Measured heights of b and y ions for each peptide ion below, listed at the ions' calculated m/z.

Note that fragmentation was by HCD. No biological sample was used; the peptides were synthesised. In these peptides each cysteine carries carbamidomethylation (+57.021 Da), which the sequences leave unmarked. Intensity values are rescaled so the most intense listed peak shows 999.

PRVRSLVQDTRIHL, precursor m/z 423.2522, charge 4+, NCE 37
- 132.102|220 <y1>
- 254.161|70 <b2>
- 255.169|120 <b4 2+>
- 269.161|140 <y2>
- 298.685|100 <b5 2+>
- 320.200|430 <y5 2+>
- 355.227|100 <b6 2+>
- 382.245|100 <y3>
- 404.761|110 <b7 2+>
- 436.921|460 <b11 3+>
- 468.791|170 <b8 2+>
- 474.616|90 <b12 3+>
- 520.302|100 <b13 3+>
- 526.304|999 <b9 2+>
- 576.828|90 <b10 2+>
- 711.420|70 <b12 2+>

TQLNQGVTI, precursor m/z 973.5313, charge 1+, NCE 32
- 230.114|999 <b2>
- 233.150|100 <y2>
- 343.198|300 <b3>
- 457.241|220 <b4>
- 517.298|110 <y5>
- 585.299|240 <b5>
- 631.341|50 <y6>
- 642.321|200 <b6>
- 741.389|110 <b7>

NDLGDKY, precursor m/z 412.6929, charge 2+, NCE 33
- 182.081|619 <y1>
- 230.077|629 <b2>
- 310.176|699 <y2>
- 343.161|150 <b3>
- 425.203|200 <y3>
- 482.225|999 <y4>
- 595.309|280 <y5>
- 710.336|130 <y6>

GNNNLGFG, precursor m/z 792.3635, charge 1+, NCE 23
- 393.213|40 <y4>
- 400.158|160 <b4>
- 507.256|90 <y5>
- 513.242|999 <b5>
- 570.263|270 <b6>
- 621.299|130 <y6>
- 717.331|739 <b7>

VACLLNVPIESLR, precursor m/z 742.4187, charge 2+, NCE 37
- 171.113|90 <b2>
- 175.119|140 <y1>
- 288.203|30 <y2>
- 331.143|440 <b3>
- 375.235|150 <y3>
- 444.228|60 <b4>
- 504.278|40 <y4>
- 557.312|20 <b5>
- 617.362|20 <y5>
- 671.354|30 <b6>
- 714.414|999 <y6>
- 770.423|20 <b7>
- 813.483|240 <y7>
- 927.526|609 <y8>
- 1040.610|470 <y9>
- 1153.694|180 <y10>
- 1313.725|50 <y11>

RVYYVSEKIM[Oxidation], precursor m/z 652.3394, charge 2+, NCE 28
- 166.053|270 <y1>
- 279.137|500 <y2>
- 407.232|120 <y3>
- 419.240|30 <b3>
- 513.274|50 <b8 2+>
- 536.275|50 <y4>
- 569.816|979 <b9 2+>
- 582.303|100 <b4>
- 623.307|80 <y5>
- 681.372|340 <b5>
- 768.404|220 <b6>
- 897.446|949 <b7>
- 1025.542|999 <b8>
- 1138.625|180 <b9>

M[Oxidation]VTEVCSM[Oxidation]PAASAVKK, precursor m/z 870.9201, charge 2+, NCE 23
- 147.113|40 <y1>
- 247.111|509 <b2>
- 275.208|270 <y2>
- 348.159|260 <b3>
- 445.313|90 <y4>
- 477.201|360 <b4>
- 532.345|290 <y5>
- 576.270|350 <b5>
- 603.382|100 <y6>
- 632.823|80 <y12 2+>
- 697.344|140 <y13 2+>
- 747.868|609 <y14 2+>
- 771.472|829 <y8>
- 918.508|150 <y9>
- 970.368|150 <b8>
- 1005.540|350 <y10>
- 1165.570|999 <y11>
- 1209.495|90 <b11>
- 1264.639|509 <y12>
- 1393.681|290 <y13>
- 1466.632|120 <b14>
- 1494.729|290 <y14>

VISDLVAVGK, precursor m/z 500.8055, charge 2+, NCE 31
- 204.134|80 <y2>
- 213.160|290 <b2>
- 300.192|20 <b3>
- 303.203|110 <y3>
- 374.240|150 <y4>
- 415.219|80 <b4>
- 451.271|10 <y9 2+>
- 473.308|80 <y5>
- 586.392|80 <y6>
- 788.451|999 <y8>
- 901.535|80 <y9>

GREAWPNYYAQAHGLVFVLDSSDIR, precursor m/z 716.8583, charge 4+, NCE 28
- 175.119|90 <y1>
- 288.203|410 <y2>
- 300.648|20 <b5 2+>
- 349.174|30 <b6 2+>
- 414.210|30 <b4>
- 487.728|50 <b8 2+>
- 490.262|120 <y4>
- 577.294|450 <y5>
- 600.289|210 <b5>
- 685.350|30 <y18 3+>
- 692.321|999 <y6>
- 729.391|40 <y13 2+>
- 772.855|30 <b13 2+>
- 801.366|130 <b14 2+>
- 805.405|589 <y7>
- 811.385|110 <b7>
- 828.939|30 <y15 2+>
- 857.908|410 <b15 2+>
- 864.457|320 <y16 2+>
- 904.473|140 <y8>
- 907.442|839 <b16 2+>
- 945.989|130 <y17 2+>
- 974.448|50 <b8>
- 980.976|819 <b17 2+>
- 1027.521|60 <y18 2+>
- 1030.510|480 <b18 2+>
- 1051.542|60 <y9>
- 1150.610|30 <y10>
- 1336.607|30 <b11>

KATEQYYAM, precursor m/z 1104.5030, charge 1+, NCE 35
- 150.058|55 <y1>
- 200.139|416 <b2>
- 221.095|139 <y2>
- 301.187|416 <b3>
- 384.159|83 <y3>
- 430.230|264 <b4>
- 558.288|597 <b5>
- 721.352|999 <b6>
- 884.415|569 <b7>
- 955.452|389 <b8>

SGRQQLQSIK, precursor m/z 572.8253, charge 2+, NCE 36
- 145.061|20 <b2>
- 147.113|879 <y1>
- 260.197|260 <y2>
- 279.143|80 <b5 2+>
- 301.162|130 <b3>
- 335.685|170 <b6 2+>
- 347.229|390 <y3>
- 399.714|190 <b7 2+>
- 429.220|100 <b4>
- 443.230|230 <b8 2+>
- 475.287|120 <y4>
- 557.279|370 <b5>
- 588.372|80 <y5>
- 670.363|619 <b6>
- 716.430|50 <y6>
- 798.422|609 <b7>
- 844.489|50 <y7>
- 885.454|999 <b8>
- 998.538|330 <b9>

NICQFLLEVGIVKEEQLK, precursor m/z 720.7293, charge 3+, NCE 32
- 147.113|150 <y1>
- 228.134|609 <b2>
- 260.197|160 <y2>
- 388.165|220 <b3>
- 388.255|80 <y3>
- 437.256|70 <y7 2+>
- 517.298|130 <y4>
- 522.308|120 <y9 2+>
- 571.843|210 <y10 2+>
- 636.364|240 <y11 2+>
- 646.341|230 <y5>
- 692.906|440 <y12 2+>
- 749.448|440 <y13 2+>
- 774.436|360 <y6>
- 776.376|40 <b6>
- 822.982|579 <y14 2+>
- 873.504|370 <y7>
- 887.011|290 <y15 2+>
- 967.027|999 <y16 2+>
- 986.588|130 <y8>
- 1018.503|40 <b8>
- 1043.609|839 <y9>
- 1142.678|410 <y10>
- 1271.721|440 <y11>
- 1384.805|350 <y12>
- 1497.889|170 <y13>
- 1644.957|90 <y14>

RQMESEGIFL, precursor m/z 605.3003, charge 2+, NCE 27
- 132.102|50 <y1>
- 279.170|539 <y2>
- 409.677|50 <b7 2+>
- 466.219|40 <b8 2+>
- 539.753|20 <b9 2+>
- 545.250|30 <b4>
- 632.282|10 <b5>
- 761.325|40 <b6>
- 818.346|320 <b7>
- 931.430|999 <b8>
- 1078.499|110 <b9>